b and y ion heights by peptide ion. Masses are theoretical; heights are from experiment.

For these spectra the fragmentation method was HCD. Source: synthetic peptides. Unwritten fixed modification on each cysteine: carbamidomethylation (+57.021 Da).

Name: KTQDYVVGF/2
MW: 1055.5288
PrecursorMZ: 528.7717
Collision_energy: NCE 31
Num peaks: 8
166.086 922 y1+
223.108 999 y2+
322.176 105 y3+
473.235 110 b4+
636.299 209 b5+
735.367 674 b6+
834.436 299 b7+
891.457 88 b8+

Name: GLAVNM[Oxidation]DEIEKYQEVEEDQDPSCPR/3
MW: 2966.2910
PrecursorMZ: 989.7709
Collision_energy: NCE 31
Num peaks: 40
171.113 21 b2+
175.119 20 y1+
242.150 30 b3+
272.172 117 y2+
308.647 24 y5++
341.218 39 b4+
432.202 40 y3+
455.261 20 b5+
519.234 28 y4+
602.297 8 b6+
616.287 999 y5+
717.324 29 b7+
731.314 119 y6+
754.359 21 b13++
818.880 37 b14++
846.366 27 b8+
859.373 136 y7+
868.414 9 b15++
876.362 7 y14++
932.935 8 b16++
940.410 36 y15++
959.450 32 b9+
974.400 135 y8+
1004.931 16 y16++
1061.473 18 y17++
1088.493 39 b10+
1103.442 160 y9+
1125.995 13 y18++
1183.508 23 y19++
1225.039 8 b21++
1232.485 236 y10+
1257.026 12 y20++
1314.047 31 y21++
1331.553 100 y11+
1379.651 16 b12+
1460.596 66 y12+
1507.710 18 b13+
1588.654 25 y13+
1636.752 16 b14+
1751.718 25 y14+

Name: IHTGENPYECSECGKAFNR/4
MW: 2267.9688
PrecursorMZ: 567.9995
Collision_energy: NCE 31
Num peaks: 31
175.119 37 y1+
251.150 160 b2+
269.635 8 b5++
289.162 45 y2+
326.656 49 b6++
346.696 14 y6++
352.198 45 b3+
375.182 107 b7++
409.219 17 b4+
410.178 20 y10+++
426.711 86 y7++
436.230 97 y3+
456.714 8 b8++
491.232 46 y8++
507.267 198 y4+
534.748 241 y9++
538.262 101 b5+
539.898 250 y13+++
614.763 564 y10++
652.305 999 b6+
679.285 871 y11++
692.384 133 y6+
749.358 31 b7+
760.816 282 y12++
809.343 77 y13++
852.414 123 y7+
912.421 31 b8+
981.457 64 y8+
1041.464 14 b9+
1068.489 94 y9+
1228.520 24 y10+

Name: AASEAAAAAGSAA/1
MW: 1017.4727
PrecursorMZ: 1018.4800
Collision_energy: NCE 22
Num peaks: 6
572.267 374 b7+
643.305 999 b8+
714.342 943 b9+
771.363 356 b10+
858.395 668 b11+
929.432 765 b12+